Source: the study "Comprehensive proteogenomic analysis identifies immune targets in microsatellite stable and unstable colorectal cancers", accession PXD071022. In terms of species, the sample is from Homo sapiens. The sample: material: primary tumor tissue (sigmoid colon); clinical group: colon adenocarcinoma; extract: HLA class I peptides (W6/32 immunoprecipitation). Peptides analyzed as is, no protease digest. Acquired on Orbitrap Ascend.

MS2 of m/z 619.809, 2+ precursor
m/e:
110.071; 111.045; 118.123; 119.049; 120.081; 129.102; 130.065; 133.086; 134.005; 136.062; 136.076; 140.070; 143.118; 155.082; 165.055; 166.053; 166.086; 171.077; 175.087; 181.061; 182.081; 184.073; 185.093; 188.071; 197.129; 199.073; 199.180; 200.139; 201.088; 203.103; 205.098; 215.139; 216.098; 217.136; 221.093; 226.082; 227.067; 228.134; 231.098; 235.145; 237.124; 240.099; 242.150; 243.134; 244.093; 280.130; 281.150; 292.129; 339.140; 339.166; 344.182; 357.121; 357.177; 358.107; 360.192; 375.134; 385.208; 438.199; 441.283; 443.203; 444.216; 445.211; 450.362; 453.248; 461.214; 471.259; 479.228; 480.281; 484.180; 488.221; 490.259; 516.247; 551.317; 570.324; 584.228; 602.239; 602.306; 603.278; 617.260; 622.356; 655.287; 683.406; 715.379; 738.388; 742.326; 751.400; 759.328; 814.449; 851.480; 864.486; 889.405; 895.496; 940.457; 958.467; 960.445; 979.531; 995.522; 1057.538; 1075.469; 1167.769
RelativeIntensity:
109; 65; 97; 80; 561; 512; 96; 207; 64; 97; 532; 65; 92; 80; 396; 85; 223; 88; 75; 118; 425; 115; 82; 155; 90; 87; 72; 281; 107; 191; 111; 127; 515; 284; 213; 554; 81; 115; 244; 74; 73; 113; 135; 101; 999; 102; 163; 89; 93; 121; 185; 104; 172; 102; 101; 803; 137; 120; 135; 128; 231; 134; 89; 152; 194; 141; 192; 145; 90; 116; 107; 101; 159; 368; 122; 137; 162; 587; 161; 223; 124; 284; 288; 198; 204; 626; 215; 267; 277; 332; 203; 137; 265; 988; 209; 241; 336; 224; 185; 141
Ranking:
- NEMIEAAKAVY	99%
Mods: none
Molecular formula: C54H87N13O18S
Monoisotopic mass: 1237.6013 Da
Explained intensity: 41%
Protein: Alanine--tRNA ligase, cytoplasmic (AARS1, P49588)
Position in protein: 657-667
Fragment ions:
182.081 → y(1)
281.150 → y(2)
480.281 → y(4)
551.317 → y(5)
622.356 → y(6)
751.400 → y(7)
864.486 → y(8)
995.522 → y(9)
244.093 → b(2)
375.134 → b(3)
488.221 → b(4)
617.260 → b(5)
759.328 → b(7)
444.216 → b(8)++
958.467 → b(9)
1057.538 → b(10)
226.082 → b(2)-H2O
227.067 → b(2)-NH3
357.121 → b(3)-H2O
358.107 → b(3)-NH3
940.457 → b(9)-H2O
216.098 → a(2)
385.208 → internal IEAA
445.211 → internal MIEA
136.076 → Y immonium